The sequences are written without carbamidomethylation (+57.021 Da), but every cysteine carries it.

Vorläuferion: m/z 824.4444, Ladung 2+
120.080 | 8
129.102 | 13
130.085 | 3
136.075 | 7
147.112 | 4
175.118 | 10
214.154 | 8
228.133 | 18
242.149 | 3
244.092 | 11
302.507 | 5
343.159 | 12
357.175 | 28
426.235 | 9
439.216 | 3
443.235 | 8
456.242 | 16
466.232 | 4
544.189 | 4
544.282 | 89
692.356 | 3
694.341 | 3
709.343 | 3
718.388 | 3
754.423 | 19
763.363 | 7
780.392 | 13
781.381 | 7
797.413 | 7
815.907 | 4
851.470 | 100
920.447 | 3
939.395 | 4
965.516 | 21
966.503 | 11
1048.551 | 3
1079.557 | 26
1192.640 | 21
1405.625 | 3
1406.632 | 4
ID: INEVLNNPPIPGSQR, probability 0.99
Mods: none
Formula: C71H118N22O23
Monoisotopic mass: 1646.8740 Da
Share of listed intensity explained: 76%
Bonds covered: 9 of 14
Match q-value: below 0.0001
Precursor neutral mass: 1646.874 Da
Fragment ions: 851.47 y8; 544.28 y5; 357.18 b3; 1079.56 y10; 965.52 y9; 1192.64 y11; 754.42 y7; 228.13 b2; 456.24 b4; 780.39 b7-NH3; 343.16 int(NEV); 244.09 int(NE); 175.12 y1; 426.24 y8^2; 797.41 b7; 439.22 b4-NH3

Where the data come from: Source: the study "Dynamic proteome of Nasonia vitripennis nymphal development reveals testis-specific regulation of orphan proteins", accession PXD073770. The biological source of the sample is Nasonia vitripennis. Proteins were cut into peptides with trypsin. Spectra were acquired on Q Exactive HF.